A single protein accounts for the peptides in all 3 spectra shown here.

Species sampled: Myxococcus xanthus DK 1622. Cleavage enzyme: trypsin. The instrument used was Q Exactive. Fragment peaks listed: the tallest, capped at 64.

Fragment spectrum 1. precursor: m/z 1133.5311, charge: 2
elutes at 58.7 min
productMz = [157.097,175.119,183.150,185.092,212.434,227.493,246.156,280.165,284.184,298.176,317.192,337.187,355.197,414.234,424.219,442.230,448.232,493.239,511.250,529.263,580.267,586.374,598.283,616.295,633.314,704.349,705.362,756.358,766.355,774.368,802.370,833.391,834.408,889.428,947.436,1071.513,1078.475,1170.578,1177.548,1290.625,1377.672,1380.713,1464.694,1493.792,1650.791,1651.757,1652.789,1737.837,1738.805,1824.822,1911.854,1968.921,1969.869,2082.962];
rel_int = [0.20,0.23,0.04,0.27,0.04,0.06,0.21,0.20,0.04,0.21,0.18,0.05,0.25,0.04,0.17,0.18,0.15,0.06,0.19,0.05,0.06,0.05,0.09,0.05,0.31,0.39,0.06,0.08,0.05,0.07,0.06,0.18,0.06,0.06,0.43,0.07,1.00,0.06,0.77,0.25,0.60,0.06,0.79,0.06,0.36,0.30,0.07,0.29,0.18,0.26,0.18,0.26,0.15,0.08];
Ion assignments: a2 at 157.10, y1 at 175.12, b2 at 185.09, y2 at 246.16, b3-H2O at 280.17, b3 at 298.18, y3 at 317.19, b4-H2O at 337.19, b4 at 355.20, a5 at 414.23, b5-H2O at 424.22, b5 at 442.23, y4 at 448.23, b6-H2O at 511.25, b6 at 529.26, y11-H2O²⁺ at 580.27, b7-H2O at 598.28, b7 at 616.30, y6 at 633.31, y7 at 704.35, b8 at 802.37, y8 at 833.39, y9 at 947.44, b11-H2O at 1071.51, y10 at 1078.48, b12-H2O at 1170.58, y11 at 1177.55, y12 at 1290.63, y13 at 1377.67, y14 at 1464.69, y15 at 1650.79, y17 at 1824.82, y18 at 1911.85, y19 at 1968.92
Candidates, best first:
1) SPLGSSSWSSLVMNEAGQMAAR, 99%

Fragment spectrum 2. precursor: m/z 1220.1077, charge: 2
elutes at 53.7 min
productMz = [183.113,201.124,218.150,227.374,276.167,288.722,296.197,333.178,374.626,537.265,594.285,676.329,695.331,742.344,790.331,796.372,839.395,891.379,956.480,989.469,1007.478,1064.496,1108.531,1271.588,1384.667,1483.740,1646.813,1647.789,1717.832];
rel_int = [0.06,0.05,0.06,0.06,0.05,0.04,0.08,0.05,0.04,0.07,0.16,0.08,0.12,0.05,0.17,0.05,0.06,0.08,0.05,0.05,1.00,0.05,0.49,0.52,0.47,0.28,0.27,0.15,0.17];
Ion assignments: b2-H2O at 183.11, b2 at 201.12, y2 at 218.15, b3-H2O at 296.20, y3 at 333.18, y5 at 537.27, y6 at 594.29, y7 at 695.33, y8 at 796.37, b9 at 956.48, y10-H2O at 989.47, y10 at 1007.48, y11 at 1108.53, y12 at 1271.59, y13 at 1384.67, y14 at 1483.74, y15 at 1646.81, y16 at 1717.83
Candidates, best first:
1) VTLSTGYAYVLYTPNTTGGFDAK, 99%

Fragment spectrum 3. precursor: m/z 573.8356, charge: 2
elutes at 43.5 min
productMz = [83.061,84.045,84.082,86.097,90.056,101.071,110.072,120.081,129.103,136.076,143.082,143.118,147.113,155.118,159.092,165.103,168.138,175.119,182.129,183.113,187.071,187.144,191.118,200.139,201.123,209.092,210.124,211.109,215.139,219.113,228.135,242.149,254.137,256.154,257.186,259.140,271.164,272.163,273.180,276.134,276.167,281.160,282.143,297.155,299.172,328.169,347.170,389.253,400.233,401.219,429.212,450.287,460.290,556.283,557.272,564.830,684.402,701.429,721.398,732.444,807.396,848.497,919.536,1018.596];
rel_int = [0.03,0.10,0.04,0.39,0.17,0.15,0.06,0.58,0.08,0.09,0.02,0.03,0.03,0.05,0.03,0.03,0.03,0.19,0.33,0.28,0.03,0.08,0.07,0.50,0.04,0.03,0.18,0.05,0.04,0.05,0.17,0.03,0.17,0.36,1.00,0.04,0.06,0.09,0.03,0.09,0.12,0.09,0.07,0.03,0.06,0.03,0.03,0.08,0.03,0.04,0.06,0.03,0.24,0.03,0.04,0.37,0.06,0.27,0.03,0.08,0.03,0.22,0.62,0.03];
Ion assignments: Q-NH3 immonium at 84.05, L/I immonium at 86.10, a1 at 101.07, F immonium at 120.08, y1 at 175.12, int IT-CO at 187.14, int AF-CO at 191.12, a2 at 200.14, b2-H2O at 210.12, b2-NH3 at 211.11, int IT at 215.14, int AF at 219.11, b2 at 228.14, int QL at 242.15, y2-NH3 at 259.14, int FQ at 276.13, y2 at 276.17, b3-H2O at 281.16, b3-NH3 at 282.14, b3 at 299.17, int AFQ at 347.17, y3 at 389.25, b4-NH3 at 429.21, y4 at 460.29, b5-H2O at 556.28, b5-NH3 at 557.27, prec-H2O²⁺ at 564.83, y6-NH3 at 684.40, y6 at 701.43, y7 at 848.50, y8 at 919.54, y9 at 1018.60
Candidates, best first:
1) QVAFQLAITR, 99%

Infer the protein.
MYXO-CTERM domain-containing protein (MXAN_5453, Q1D177).

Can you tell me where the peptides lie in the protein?
QVAFQLAITR (128-137), SPLGSSSWSSLVMNEAGQMAAR (210-231), VTLSTGYAYVLYTPNTTGGFDAK (232-254).

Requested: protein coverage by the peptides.
55 of 605 residues covered (9%).